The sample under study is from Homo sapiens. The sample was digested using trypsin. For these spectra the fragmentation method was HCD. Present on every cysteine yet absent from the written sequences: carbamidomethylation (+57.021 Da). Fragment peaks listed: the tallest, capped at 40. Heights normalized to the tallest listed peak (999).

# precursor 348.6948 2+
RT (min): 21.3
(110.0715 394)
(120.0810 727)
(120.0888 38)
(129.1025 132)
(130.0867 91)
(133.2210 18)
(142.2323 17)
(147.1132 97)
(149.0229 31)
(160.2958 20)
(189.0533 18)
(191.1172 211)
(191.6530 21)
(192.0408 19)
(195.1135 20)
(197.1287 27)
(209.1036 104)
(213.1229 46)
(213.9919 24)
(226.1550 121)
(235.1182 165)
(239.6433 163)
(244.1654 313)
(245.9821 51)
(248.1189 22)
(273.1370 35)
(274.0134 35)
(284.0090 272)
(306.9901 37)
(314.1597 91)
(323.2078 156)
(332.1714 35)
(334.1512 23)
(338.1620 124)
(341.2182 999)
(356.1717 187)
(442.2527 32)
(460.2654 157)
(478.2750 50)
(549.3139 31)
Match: FAHPPK
ID confidence: 99%
Alternatives: none found
Chemical formula: C34H49N9O7; Calculated mass: 695.3755 Da; Cleavages seen: 5 of 5; Measured neutral mass: 695.375 Da
Fragment matches: Imm-H 110.0715, Imm-F 120.0810, y1-H2O 129.1025, y1-NH3 130.0867, y1 147.1132, a2 191.1172, int PP 195.1135, int AH 209.1036, y2-H2O 226.1550, int HP 235.1182, y4 2+ 239.6433, y2 244.1654, y3-H2O 323.2078, int HPP 332.1714, b3-H2O 338.1620, y3 341.2182, b3 356.1717, y4-H2O 460.2654, y4 478.2750, y5 549.3139